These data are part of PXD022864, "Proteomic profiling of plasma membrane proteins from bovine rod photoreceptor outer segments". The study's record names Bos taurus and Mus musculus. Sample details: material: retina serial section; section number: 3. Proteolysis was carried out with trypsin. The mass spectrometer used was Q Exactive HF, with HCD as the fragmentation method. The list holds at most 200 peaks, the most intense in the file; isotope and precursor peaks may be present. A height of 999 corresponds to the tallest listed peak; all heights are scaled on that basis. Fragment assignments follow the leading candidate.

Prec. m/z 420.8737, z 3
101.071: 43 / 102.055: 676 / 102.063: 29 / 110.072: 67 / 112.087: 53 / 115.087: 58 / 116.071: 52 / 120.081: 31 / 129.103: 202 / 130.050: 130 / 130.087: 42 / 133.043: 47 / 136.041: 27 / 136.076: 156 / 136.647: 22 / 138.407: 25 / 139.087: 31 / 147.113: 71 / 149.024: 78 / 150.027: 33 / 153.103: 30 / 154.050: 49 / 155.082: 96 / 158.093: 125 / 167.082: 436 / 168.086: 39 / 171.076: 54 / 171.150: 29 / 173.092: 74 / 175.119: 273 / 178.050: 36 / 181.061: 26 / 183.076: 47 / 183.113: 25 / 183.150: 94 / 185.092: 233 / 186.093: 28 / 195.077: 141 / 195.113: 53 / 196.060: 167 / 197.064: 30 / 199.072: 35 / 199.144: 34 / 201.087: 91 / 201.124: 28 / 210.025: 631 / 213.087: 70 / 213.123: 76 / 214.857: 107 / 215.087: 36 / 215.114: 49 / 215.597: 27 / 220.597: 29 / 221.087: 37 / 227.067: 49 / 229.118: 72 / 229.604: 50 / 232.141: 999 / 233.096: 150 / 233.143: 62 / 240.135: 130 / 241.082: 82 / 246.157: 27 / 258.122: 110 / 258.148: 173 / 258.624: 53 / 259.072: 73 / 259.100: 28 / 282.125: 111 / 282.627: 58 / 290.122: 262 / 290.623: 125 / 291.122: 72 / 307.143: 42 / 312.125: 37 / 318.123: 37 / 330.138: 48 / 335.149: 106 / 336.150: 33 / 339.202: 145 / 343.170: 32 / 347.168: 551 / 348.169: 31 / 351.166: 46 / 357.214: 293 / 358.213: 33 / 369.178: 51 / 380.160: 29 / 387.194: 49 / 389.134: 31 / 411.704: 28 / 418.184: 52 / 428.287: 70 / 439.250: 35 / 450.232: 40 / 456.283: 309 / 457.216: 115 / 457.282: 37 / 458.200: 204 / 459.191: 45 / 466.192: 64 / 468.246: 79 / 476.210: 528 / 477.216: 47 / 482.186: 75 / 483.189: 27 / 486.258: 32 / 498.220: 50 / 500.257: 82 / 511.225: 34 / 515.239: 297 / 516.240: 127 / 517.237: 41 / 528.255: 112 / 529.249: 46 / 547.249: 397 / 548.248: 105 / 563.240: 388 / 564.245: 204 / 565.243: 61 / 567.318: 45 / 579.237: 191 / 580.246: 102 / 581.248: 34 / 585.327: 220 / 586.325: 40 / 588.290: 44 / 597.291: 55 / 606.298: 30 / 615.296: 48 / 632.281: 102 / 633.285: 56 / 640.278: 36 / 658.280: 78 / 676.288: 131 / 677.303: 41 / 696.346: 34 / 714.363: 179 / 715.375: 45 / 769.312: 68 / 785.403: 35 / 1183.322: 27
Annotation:
ion	m/z
y1 +R	175.119
y2 +G	232.141
y3 +N[Deamidated]	347.168
y4 +E	476.210
y5 +A	547.249
y6 +E	676.288
b2 +KE	258.148
b3 +V	357.214
b4 +V	456.283
b5 +E	585.327
b6 +E	714.363
b7 +A	785.403
b9^2 +EN[Deamidated]	515.239
y1-NH3	158.093
y2-NH3	215.114
y3-NH3	330.138
y4-H2O	458.200
y4-NH3	459.191
y4-H2O^2	229.604
y6-H2O	658.280
b2-H2O	240.135
b3-H2O	339.202
b4-NH3	439.250
b5-H2O	567.318
a4	428.287
int VV-CO	171.150
int EA-CO	173.092
int EA-H2O	183.076
int VV	199.144
int EA	201.087
int EV-CO	201.124
int EV	229.118
immonium E	102.055
immonium R-NH3	112.087
y2+i	233.143
y3+i	348.169
b4+i	457.282
y4+i	477.216
y5+i	548.248
b5+i	586.325
Peptide matches:
1) KEVVEEAEN[Deamidated]GR, 99%
PTMs: deamidation on N9; Formula: C51H85N15O22; Bond coverage: 9 of 10; Residues the ladder does not order: K1-E2